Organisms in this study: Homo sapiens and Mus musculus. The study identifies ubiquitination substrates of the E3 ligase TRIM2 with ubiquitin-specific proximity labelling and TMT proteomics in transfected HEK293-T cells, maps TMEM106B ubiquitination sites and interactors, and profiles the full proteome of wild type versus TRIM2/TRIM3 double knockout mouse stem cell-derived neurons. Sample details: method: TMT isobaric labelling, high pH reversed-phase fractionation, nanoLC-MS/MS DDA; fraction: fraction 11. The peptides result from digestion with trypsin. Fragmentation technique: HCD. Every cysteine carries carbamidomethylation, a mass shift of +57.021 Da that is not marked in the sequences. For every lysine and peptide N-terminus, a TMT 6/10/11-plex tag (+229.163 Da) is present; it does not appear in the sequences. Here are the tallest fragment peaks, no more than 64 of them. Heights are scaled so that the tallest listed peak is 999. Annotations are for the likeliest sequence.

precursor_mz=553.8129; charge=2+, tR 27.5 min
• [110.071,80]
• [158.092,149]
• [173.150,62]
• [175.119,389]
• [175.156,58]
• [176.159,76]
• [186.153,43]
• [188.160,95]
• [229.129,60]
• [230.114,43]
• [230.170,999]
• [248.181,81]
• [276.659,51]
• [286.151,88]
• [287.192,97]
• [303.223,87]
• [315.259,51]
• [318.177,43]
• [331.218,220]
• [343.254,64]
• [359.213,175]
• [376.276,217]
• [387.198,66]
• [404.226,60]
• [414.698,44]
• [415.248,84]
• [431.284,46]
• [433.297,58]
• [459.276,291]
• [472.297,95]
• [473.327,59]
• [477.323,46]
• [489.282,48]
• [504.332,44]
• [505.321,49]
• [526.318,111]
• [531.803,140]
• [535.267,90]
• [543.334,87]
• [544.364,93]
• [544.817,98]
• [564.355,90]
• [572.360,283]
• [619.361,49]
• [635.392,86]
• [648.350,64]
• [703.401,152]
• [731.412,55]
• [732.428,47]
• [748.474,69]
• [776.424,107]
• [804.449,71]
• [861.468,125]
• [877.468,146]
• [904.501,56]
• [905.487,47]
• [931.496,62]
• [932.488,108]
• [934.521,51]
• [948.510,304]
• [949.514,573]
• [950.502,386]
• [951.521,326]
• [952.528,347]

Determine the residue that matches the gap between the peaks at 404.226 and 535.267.
The gap equals 131.041 and corresponds to methionine (M), which has a residue mass of 131.040.

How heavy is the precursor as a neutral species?
It is 1105.611 Da, since (m/z − 1.00728) × 2 gives that value.

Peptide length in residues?
Number of residues: 8.

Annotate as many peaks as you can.
175.119 = y1, 404.226 = y4, 535.267 = y5, 648.350 = y6, 331.218 = b1, 459.276 = b2, 572.360 = b3, 703.401 = b4, 804.449 = b5, 861.468 = b6, 158.092 = y1-NH3, 229.129 = y2-NH3, 286.151 = y3-NH3, 387.198 = y4-NH3, 303.223 = a1, 431.284 = a2, 544.364 = a3, 230.114 = int TGA, 230.170 = tag ion

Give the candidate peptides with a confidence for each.
* TQIMTGAR (confidence 99%)